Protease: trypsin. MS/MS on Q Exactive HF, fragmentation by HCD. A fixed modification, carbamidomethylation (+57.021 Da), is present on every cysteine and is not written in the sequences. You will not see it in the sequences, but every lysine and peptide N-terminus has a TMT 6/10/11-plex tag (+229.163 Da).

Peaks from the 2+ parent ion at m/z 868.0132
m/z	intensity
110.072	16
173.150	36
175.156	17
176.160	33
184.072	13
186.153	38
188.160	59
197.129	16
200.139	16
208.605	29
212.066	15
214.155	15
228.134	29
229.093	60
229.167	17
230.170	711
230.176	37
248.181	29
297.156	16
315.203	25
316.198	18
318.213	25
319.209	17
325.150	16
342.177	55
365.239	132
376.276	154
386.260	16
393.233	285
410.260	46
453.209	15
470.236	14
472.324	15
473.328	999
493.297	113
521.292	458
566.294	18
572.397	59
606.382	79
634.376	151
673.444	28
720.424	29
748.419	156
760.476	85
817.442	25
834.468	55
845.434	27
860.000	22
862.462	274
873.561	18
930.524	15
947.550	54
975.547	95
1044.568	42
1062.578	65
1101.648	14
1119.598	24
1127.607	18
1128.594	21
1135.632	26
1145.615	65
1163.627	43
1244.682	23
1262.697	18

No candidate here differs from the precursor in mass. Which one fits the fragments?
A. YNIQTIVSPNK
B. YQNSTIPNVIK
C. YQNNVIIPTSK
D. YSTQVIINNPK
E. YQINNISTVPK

Option E: YQINNISTVPK. Matched b and y ions per candidate: 3 for A, 3 for B, 3 for C, 4 for D and 16 for E.

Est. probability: 99%
Peaks accounted for:
376.276 y_1
473.328 y_2
572.397 y_3
673.444 y_4
760.476 y_5
873.561 y_6
1101.648 y_8
393.233 b_1
521.292 b_2
634.376 b_3
748.419 b_4
862.462 b_5
975.547 b_6
1062.578 b_7
1163.627 b_8
1262.697 b_9
845.434 b_5-NH3
1044.568 b_7-H2O
1145.615 b_8-H2O
1244.682 b_9-H2O
365.239 a_1
493.297 a_2
606.382 a_3
720.424 a_4
834.468 a_5
947.550 a_6
1135.632 a_8
197.129 int. VP
200.139 int. IN-CO
228.134 int. IN
229.093 int. NN
342.177 int. INN
470.236 int. QINN
230.170 tag ion